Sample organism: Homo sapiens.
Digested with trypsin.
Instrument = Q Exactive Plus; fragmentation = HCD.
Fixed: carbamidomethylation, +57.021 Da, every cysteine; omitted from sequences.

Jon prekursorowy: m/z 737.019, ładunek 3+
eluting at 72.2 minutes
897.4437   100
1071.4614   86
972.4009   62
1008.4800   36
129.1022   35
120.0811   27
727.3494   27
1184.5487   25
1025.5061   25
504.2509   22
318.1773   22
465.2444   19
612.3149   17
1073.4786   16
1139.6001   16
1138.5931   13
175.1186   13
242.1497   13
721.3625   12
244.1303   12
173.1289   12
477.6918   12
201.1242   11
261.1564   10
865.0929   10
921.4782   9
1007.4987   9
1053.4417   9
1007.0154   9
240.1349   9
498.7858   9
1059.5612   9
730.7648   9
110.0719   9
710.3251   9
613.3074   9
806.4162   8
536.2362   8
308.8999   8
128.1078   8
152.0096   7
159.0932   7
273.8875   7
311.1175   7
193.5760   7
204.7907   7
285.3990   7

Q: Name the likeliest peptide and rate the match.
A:
  KYDFDSSEVLQGLDFFGNK | 99%

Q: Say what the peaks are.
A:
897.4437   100 [y8]
1071.4614   86 [b9]
972.4009   62 [b8]
1008.4800   36 [y9-NH3]
129.1022   35 [y1-H2O]
120.0811   27 [F immonium]
727.3494   27 [y6]
1184.5487   25 [b10]
1025.5061   25 [y9]
504.2509   22 [y9-H2O 2+]
318.1773   22 [y3]
465.2444   19 [y4]
612.3149   17 [y5]
1073.4786   16 [n/a]
1139.6001   16 [y10 isotope]
1138.5931   13 [y10]
175.1186   13 [n/a]
242.1497   13 [int(LQ)]
721.3625   12 [n/a]
244.1303   12 [y2-NH3]
173.1289   12 [n/a]
477.6918   12 [b8-H2O 2+]
201.1242   11 [n/a]
261.1564   10 [y2]
865.0929   10 [n/a]
921.4782   9 [n/a]
1007.4987   9 [y9-H2O]
1053.4417   9 [n/a]
1007.0154   9 [n/a]
240.1349   9 [n/a]
498.7858   9 [n/a]
1059.5612   9 [n/a]
730.7648   9 [n/a]
110.0719   9 [n/a]
710.3251   9 [n/a]
613.3074   9 [n/a]
806.4162   8 [n/a]
536.2362   8 [b9 2+]
308.8999   8 [n/a]
128.1078   8 [n/a]
152.0096   7 [n/a]
159.0932   7 [n/a]
273.8875   7 [n/a]
311.1175   7 [n/a]
193.5760   7 [n/a]
204.7907   7 [n/a]
285.3990   7 [n/a]

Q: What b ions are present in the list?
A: b8, b9 and b10.